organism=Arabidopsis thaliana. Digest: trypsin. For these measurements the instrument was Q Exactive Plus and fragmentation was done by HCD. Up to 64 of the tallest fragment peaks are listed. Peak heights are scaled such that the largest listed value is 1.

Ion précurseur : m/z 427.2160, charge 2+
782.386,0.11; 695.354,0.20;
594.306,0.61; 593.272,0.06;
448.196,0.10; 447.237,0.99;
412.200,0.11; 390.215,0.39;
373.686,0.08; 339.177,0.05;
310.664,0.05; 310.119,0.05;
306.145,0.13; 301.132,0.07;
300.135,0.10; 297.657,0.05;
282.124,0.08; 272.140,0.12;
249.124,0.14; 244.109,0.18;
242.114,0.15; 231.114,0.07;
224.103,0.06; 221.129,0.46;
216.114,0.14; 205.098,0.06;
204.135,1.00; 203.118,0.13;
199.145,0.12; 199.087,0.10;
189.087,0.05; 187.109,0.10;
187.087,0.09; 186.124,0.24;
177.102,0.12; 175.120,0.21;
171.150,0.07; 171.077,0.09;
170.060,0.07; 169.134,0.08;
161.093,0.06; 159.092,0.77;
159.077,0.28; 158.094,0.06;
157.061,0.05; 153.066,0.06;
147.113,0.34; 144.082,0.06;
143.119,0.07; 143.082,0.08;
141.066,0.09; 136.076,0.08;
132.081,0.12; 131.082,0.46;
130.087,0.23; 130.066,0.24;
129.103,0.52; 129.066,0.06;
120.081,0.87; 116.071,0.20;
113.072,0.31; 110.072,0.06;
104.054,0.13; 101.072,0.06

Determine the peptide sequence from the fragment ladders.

Precursor m/z 427.2160, charge 2+, neutral mass 852.417 Da.

y series, reading in from the C-terminus, initial value water plus a proton (19.018):
y1 147.113: +128.095 = K
y2 204.135: +57.022 = G
y3 390.215: +186.080 = W
y4 447.237: +57.022 = G
y5 594.306: +147.069 = F
y6 695.354: +101.048 = T
y7 782.386: +87.032 = S
The last y ion falls 71.04 short of MH+, which corresponds to A

The spectrum is assigned to ASTFGWGK, calculated mass 852.413 Da.

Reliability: 0.99
Matched peaks:
120.08	imm(F)
129.10	y1-H2O
130.09	y1-NH3
131.08	a2
141.07	b2-H2O
147.11	y1
159.08	b2
159.09	imm(W)
161.09	int(ST-CO)
171.08	int(ST-H2O)
177.10	int(FG-CO)
186.12	y2-H2O
187.11	y2-NH3
189.09	int(ST)
204.14	y2
205.10	int(FG)
216.11	int(GW-CO)
221.13	int(TF-CO)
231.11	int(TF-H2O)
242.11	b3-H2O
244.11	int(GW)
249.12	int(TF)
297.66	y5++
301.13	int(GWG)
306.15	int(TFG)
339.18	y6-H2O++
390.22	y3
447.24	y4
594.31	y5
695.35	y6
782.39	y7